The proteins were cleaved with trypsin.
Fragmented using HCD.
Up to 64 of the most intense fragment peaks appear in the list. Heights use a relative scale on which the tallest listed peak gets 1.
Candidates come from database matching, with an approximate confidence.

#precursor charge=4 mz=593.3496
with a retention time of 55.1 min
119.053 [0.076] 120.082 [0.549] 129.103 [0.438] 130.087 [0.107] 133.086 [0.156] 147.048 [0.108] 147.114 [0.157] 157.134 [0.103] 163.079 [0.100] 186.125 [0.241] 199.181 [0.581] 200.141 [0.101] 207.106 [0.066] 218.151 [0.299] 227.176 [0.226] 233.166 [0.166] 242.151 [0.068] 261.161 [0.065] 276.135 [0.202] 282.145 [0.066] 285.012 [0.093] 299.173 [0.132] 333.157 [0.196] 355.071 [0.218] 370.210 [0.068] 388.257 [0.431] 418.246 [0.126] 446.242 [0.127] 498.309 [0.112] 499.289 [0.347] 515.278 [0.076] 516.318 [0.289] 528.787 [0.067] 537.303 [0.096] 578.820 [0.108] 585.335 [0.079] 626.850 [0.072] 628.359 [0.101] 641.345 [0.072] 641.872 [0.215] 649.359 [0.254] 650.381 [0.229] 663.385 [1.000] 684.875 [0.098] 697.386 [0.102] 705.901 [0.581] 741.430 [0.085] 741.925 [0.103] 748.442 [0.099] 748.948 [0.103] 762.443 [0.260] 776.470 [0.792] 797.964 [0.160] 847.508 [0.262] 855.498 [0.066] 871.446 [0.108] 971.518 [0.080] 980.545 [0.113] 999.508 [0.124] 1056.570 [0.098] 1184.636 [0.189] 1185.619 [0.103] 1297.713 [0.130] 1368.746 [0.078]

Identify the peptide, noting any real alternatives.
ILGKQENIRVMQLALFQGIAK
Probability: 99%

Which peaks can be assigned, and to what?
{"imm F": 120.082, "y1-H2O": 129.103, "y1-NH3": 130.087, "y1": 147.114, "internal GK": 186.125, "a2": 199.181, "y2-H2O": 200.141, "y2": 218.151, "b2": 227.176, "internal LF-CO": 233.166, "internal QL": 242.151, "internal LF": 261.161, "internal FQ": 276.135, "internal QGI": 299.173, "internal FQG": 333.157, "internal QGIA": 370.210, "y4": 388.257, "internal LFQG": 446.242, "y5-NH3": 499.289, "internal RVMQ": 515.278, "y5": 516.318, "b11++": 641.872, "y6": 663.385, "b12-NH3++": 697.386, "b12++": 705.901, "b13++": 762.443, "y7": 776.470, "b14++": 797.964, "y8": 847.508}

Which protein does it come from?
Peptidylprolyl isomerase domain and WD repeat-containing protein 1 (PPWD1, Q96BP3), residues 391 to 411.

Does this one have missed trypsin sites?
Missed cleavage count: 2; located after K4 and R9.